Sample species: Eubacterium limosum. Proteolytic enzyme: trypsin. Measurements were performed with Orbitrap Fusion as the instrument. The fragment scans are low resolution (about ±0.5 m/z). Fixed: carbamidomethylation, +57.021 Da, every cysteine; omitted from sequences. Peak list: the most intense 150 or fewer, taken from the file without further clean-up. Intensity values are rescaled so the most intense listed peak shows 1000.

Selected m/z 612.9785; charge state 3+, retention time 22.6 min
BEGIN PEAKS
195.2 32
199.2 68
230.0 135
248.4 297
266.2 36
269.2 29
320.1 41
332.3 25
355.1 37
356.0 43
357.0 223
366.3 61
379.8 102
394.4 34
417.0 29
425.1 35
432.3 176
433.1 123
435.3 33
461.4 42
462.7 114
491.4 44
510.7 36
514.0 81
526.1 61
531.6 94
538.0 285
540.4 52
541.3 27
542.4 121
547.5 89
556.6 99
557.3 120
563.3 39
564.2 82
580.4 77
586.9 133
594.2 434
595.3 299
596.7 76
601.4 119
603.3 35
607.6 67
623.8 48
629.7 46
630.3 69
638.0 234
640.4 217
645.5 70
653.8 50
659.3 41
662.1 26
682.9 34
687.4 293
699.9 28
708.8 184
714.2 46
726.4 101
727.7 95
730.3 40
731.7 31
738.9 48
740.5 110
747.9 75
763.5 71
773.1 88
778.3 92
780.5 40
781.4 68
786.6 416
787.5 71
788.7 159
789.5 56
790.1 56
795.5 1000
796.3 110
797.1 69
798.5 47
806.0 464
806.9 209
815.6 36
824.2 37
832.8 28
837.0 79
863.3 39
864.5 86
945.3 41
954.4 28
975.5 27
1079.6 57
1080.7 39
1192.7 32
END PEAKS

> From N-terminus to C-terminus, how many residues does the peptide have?
Number of residues: 16.

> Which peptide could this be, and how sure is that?
LLGHHSISEHYVSETK (very strong)

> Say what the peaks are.
795.5 -> b14++, 806.0 -> y14++, 786.6 -> b14-H2O++, 248.4 -> y2, 687.4 -> b12++, 538.0 -> y14+++, 638.0 -> b11++, 640.4 -> y11++, 708.8 -> y12++, 432.3 -> y7++, 740.5 -> b7-H2O, 379.8 -> b7++, 726.4 -> y6, 556.6 -> b10++, 547.5 -> b10-H2O++, 199.2 -> a2, 1079.6 -> y9, 1080.7 -> y9 M+1, 863.3 -> y7, 563.3 -> y5, 266.2 -> b3-H2O, 1192.7 -> y10

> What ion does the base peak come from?
You are looking at b14++ at m/z 795.5, which corresponds to the first 14 residues (LLGHHSISEHYVSE), charge 2+.

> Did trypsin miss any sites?
Zero missed sites.

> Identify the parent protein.
Vitamin B12-dependent ribonucleotide reductase (B2M23_17070, A0AAC9QWY7), residues 187 to 202 (other genes whose proteins hold it: 2).